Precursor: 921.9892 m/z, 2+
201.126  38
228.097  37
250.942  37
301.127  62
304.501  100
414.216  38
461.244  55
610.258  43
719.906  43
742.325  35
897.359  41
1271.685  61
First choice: WNLASPLLSVSVDGTQR (medium)
Precursor neutral mass: 1841.964 Da
Explained peaks: 301.127 -> b2, 414.216 -> b3, 461.244 -> y4, 1271.685 -> y12

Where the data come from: The analysed material came from Homo sapiens. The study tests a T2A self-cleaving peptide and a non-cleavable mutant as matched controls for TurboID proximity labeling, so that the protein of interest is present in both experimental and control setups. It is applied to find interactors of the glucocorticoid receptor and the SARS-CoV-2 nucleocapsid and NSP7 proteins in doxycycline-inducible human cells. Sample conditions: material: cells; extract: streptavidin pull-down of biotinylated proteins. The peptides come from proteins digested with trypsin. Instrument | Q Exactive HF. Peaks come from MaxQuant's processed lists, in which most multiply charged fragments are given as 1+.